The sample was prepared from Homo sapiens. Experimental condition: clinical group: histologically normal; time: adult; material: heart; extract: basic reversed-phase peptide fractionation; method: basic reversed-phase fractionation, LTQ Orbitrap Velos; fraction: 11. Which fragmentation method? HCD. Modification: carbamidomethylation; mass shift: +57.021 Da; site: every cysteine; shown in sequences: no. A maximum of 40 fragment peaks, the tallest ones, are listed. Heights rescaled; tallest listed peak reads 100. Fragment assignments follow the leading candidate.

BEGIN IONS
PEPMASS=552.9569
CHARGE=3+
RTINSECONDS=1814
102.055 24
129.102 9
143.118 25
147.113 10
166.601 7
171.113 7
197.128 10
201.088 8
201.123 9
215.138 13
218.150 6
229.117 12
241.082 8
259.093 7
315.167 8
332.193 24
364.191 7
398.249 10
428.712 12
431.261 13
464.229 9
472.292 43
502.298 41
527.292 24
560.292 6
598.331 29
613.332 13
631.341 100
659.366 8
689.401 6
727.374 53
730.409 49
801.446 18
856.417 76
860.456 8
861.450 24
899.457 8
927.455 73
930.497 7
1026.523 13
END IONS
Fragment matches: [(102.055, "imm. E"), (129.102, "y1-H2O"), (143.118, "internal-AV-CO"), (147.113, "y1"), (166.601, "y3++"), (171.113, "internal-AV"), (201.088, "internal-EA"), (201.123, "y2-NH3"), (218.150, "y2"), (229.117, "internal-VE"), (241.082, "internal-EE-H2O"), (259.093, "internal-EE"), (315.167, "y3-NH3"), (332.193, "y3"), (364.191, "b6++"), (398.249, "b3"), (428.712, "b7++"), (431.261, "y4"), (464.229, "b8++"), (502.298, "y5"), (527.292, "b4"), (598.331, "b5"), (613.332, "y6-H2O"), (631.341, "y6"), (727.374, "b6"), (730.409, "y7"), (801.446, "y8"), (856.417, "b7"), (899.457, "a8"), (927.455, "b8"), (930.497, "y9"), (1026.523, "b9")]
Putative peptide: RLQEAEEAVEAVNAK - very high, 99%
Mods: none
Elemental formula: C69H117N21O26
Calculated mass: 1655.8479 Da
Share of listed intensity explained: 86%
Backbone bonds with an ion: 12 of 14
Protein: Myosin-7 (MYH7, P12883)
Position in protein: 1396-1410
Organism: Homo sapiens
Measured neutral mass: 1655.849 Da